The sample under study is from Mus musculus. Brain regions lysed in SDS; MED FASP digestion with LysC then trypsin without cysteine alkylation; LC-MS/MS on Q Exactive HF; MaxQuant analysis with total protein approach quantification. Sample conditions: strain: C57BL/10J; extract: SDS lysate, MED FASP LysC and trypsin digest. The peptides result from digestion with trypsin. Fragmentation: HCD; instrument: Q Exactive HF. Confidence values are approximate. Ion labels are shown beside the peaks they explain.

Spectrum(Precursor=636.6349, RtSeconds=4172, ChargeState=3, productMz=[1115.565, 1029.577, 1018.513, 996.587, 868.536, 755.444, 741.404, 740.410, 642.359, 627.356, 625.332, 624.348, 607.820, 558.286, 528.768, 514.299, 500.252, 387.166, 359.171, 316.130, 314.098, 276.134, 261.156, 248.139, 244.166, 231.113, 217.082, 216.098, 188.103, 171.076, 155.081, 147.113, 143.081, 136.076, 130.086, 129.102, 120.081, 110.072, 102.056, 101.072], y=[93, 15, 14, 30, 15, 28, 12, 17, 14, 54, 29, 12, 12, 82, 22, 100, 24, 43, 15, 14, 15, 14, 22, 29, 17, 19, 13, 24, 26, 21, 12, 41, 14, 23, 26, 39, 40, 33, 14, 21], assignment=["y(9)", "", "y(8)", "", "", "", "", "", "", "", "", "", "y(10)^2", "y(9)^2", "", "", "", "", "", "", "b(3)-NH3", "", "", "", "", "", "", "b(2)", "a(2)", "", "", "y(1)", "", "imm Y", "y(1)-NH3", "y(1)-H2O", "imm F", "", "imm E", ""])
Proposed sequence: NTDESFVPGYNFRYAK (strong)
PTMs: none | Monoisotopic mass: 1906.8850 Da | Share of listed intensity explained: 40% | Bond coverage: 5 of 15 | Protein: P2X purinoceptor 7 (P2rx7, Q9Z1M0) | Protein's organism: Mus musculus | Neutral mass: 1906.883 Da
Likely interfering peptide: QFGALLQPGVNK [z=2] - y(2) 261.16, b(2) 276.13, y(5) 514.30, y(6) 642.36, y(7) 755.44, y(10) 996.59